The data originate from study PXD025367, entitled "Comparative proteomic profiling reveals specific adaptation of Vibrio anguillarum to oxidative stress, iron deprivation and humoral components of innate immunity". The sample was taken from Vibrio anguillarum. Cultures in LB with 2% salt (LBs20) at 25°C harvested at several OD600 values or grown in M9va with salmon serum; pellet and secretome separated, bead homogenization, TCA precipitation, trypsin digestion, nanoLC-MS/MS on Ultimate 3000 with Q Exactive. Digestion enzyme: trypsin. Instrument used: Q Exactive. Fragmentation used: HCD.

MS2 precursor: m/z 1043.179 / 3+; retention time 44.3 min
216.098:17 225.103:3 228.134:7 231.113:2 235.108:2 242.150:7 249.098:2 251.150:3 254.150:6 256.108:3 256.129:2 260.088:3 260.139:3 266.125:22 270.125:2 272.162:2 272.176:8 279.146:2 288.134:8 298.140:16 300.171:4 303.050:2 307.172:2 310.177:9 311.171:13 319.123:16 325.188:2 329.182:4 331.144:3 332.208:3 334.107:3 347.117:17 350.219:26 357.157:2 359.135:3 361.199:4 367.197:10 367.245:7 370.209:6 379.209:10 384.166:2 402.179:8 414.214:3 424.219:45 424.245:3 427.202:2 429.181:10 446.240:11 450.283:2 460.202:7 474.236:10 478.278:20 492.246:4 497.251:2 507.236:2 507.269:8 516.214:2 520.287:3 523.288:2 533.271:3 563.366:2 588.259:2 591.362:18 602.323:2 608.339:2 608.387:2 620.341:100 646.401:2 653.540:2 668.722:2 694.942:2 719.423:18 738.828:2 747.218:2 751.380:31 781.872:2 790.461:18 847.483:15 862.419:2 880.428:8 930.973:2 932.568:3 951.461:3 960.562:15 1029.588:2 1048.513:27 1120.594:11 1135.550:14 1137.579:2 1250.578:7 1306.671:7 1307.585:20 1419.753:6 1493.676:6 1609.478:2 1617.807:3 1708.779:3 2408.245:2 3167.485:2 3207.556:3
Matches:
1. VIHQLQAGIC[+57.0215]WINTWGDSPAEMPVGGYK: very high, 99%
Mods: carbamidomethylation on C10; Monoisotopic mass: 3126.5055 Da; Matched intensity: 87%; Cleavages seen: 23 of 27
Assignments: 216.098 int. NT, 228.134 int. IN, 242.150 int. QL, 251.150 int. IH, 254.150 int. PVG, 256.129 int. SPA, 260.088 int. GDS, 260.139 int. TW-CO, 266.125 int. HQ, 270.125 int. TW-H2O, 272.176 int. WI-CO, 288.134 int. TW, 298.140 int. PAE, 300.171 int. WI, 310.177 y2, 311.171 int. PVGG, 319.123 int. C[+57.0215]W-CO, 329.182 int. INT, 331.144 int. GIC[+57.0215], 332.208 b3-H2O, 347.117 int. C[+57.0215]W, 350.219 b3, 359.135 int. WGD, 367.197 y3, 370.209 int. QLQ, 379.209 int. IHQ, 384.166 int. NTW-H2O, 402.179 int. NTW, 414.214 int. WIN, 424.219 y4, 424.245 b8 2+, 429.181 int. PAEM, 450.283 a4, 460.202 int. IC[+57.0215]W, 474.236 int. PVGGY, 478.278 b4, 507.269 int. HQLQ, 523.288 y5, 563.366 a5, 591.362 b5, 620.341 y6, 719.423 b6, 738.828 y14-NH3 2+, 751.380 y7, 790.461 b7, 847.483 b8, 862.419 y8-H2O, 880.428 y8, 930.973 b16-NH3 2+, 932.568 a9, 951.461 y9, 960.562 b9, 1048.513 y10, 1120.594 b10, 1135.550 y11, 1250.578 y12, 1306.671 b11, 1307.585 y13, 1419.753 b12, 1493.676 y14, 1617.807 b14-NH3, 1708.779 y16